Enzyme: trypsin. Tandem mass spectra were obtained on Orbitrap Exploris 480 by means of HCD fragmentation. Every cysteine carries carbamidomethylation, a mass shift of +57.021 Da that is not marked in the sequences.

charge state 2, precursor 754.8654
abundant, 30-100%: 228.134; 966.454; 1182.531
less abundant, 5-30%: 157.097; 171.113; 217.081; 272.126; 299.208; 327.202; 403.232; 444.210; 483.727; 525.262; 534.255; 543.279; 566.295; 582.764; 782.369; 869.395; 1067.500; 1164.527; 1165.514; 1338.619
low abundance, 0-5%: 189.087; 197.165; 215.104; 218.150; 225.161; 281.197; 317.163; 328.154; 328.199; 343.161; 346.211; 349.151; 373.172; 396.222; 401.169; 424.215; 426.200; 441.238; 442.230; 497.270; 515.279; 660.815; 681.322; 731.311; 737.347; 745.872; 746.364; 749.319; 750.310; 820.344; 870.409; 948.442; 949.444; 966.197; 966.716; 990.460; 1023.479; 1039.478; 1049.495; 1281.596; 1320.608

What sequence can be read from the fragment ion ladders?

Precursor m/z 754.8654, charge 2+, neutral mass 1507.716 Da.

y ladder (C-terminus first), start = water + proton (19.018):
y2 218.150: +199.132 = a gap that fits A + K (order open)
y3 346.211: +128.061 = Q
y4 403.232: +57.021 = G
y5 566.295: +163.063 = Y
y6 681.322: +115.027 = D
y7 782.369: +101.047 = T
y8 869.395: +87.026 = S
y9 966.454: +97.059 = P
y10 1067.500: +101.046 = T
y11 1182.531: +115.031 = D
y12 1281.596: +99.065 = V
y13 1338.619: +57.023 = G
From the last y ion to the intact peptide (MH+): 170.10 = a gap that fits A + V, or G + L/I (order open)

Start at 1.007 (a proton) and follow the b series from the N-terminus:
b2 171.113: +170.106 = a gap that fits A + V, or G + L/I (order open)
b3 228.134: +57.021 = G
b4 327.202: +99.068 = V
b5 442.230: +115.028 = D
b6 543.279: +101.049 = T

Partial sequence: <170.106>GVDTPSTDYGQ<199.132>.

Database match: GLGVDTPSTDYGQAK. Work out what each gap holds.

Gap 170.106 -> GL (170.106)
Gap 199.132 -> AK (199.132)
The peptide's calculated mass is 1507.715 Da.

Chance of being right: 0.99
Fragment matches: {"y2": 218.150, "y3": 346.211, "y4": 403.232, "y5": 566.295, "y6": 681.322, "y7": 782.369, "y8": 869.395, "y9": 966.454, "y9^2": 483.727, "y10": 1067.500, "y10^2": 534.255, "y11": 1182.531, "y12": 1281.596, "y13": 1338.619, "b2": 171.113, "b3": 228.134, "b4": 327.202, "b5": 442.230, "b6": 543.279, "y3-H2O": 328.199, "y8-H2O^2": 426.200, "y9-H2O": 948.442, "y10-H2O": 1049.495, "y11-H2O": 1164.527, "y11-H2O^2": 582.764, "y13-H2O": 1320.608, "a4": 299.208, "internal-GV": 157.097, "internal-ST": 189.087, "internal-VD": 215.104, "internal-DT": 217.081, "internal-GVD": 272.126, "internal-YGQ": 349.151, "internal-GVDT": 373.172, "internal-DTPS": 401.169}